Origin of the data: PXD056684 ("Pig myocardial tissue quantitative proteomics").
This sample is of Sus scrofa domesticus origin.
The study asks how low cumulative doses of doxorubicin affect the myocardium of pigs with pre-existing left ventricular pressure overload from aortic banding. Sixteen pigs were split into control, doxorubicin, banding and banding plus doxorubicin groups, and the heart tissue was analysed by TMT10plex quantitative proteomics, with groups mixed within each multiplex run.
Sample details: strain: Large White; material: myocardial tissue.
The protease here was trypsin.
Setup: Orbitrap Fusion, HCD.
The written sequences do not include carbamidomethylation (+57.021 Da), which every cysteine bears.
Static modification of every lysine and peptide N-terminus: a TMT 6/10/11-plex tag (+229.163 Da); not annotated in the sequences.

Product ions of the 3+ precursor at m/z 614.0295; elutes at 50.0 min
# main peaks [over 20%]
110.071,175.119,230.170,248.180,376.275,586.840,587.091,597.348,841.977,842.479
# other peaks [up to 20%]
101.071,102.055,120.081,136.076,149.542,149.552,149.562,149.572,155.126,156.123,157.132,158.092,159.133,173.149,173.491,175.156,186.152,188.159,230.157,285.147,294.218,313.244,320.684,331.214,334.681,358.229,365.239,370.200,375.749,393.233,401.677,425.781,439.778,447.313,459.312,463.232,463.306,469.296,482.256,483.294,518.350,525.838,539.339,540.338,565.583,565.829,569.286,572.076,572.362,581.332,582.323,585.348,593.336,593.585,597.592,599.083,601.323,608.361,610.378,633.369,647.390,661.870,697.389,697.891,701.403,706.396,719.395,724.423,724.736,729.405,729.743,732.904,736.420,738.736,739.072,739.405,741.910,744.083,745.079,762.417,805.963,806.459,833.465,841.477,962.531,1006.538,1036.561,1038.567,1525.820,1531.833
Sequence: YKQSLDEAAK - 99%
Modifications: only the fixed ones; Calculated monoisotopic mass: 1839.0710 Da; Precursor mass error: -2.4 ppm; Matched intensity: 33%; Bonds covered: 9 of 9; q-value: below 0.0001; Order not shown by the fragments: none
Peak identities: 376.275 (y1); 447.313 (y2); 518.350 (y3); 647.390 (y4); 762.417 (y5); 962.531 (y7); 724.423 (y9++); 393.233 (b1); 375.749 (b2++); 439.778 (b3++); 483.294 (b4++); 597.348 (b6++); 661.870 (b7++); 697.389 (b8++); 732.904 (b9++); 365.239 (a1); 101.071 (imm(Q)); 102.055 (imm(E)); 136.076 (imm(Y)); 230.170 (whole tag); 697.891 (b8++ iso1)